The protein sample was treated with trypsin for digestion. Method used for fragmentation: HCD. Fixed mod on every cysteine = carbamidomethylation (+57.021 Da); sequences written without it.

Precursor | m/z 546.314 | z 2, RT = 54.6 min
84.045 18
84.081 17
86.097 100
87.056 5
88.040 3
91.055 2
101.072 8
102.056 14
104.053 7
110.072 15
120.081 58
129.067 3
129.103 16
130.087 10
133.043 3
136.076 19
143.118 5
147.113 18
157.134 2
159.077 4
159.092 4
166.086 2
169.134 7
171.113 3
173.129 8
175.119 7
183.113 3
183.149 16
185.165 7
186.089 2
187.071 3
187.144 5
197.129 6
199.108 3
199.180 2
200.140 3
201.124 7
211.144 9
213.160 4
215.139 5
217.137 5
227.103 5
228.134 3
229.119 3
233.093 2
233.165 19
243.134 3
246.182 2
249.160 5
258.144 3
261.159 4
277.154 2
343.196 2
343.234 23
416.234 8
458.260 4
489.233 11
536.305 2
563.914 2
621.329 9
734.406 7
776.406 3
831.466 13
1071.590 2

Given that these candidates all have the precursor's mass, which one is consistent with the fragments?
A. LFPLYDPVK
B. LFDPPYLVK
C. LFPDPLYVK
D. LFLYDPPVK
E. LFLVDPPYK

A (LFPLYDPVK). Per candidate, the matched b and y ions number 9 for A, 5 for B, 6 for C, 6 for D and 4 for E.

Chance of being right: 99%
Peak identities:
* 147.113 = y1
* 246.182 = y2
* 343.234 = y3
* 458.260 = y4
* 621.329 = y5
* 734.406 = y6
* 831.466 = y7
* 416.234 = y7^2+
* 261.159 = b2
* 129.103 = y1-18
* 130.087 = y1-17
* 233.165 = a2
* 169.134 = internal PV-28
* 183.149 = internal PL-28
* 197.129 = internal PV
* 211.144 = internal PL
* 249.160 = internal LY-28
* 277.154 = internal LY
* 489.233 = internal PLYD
* 84.081 = imm(K-17)
* 86.097 = imm(L/I)
* 88.040 = imm(D)
* 120.081 = imm(F)
* 136.076 = imm(Y)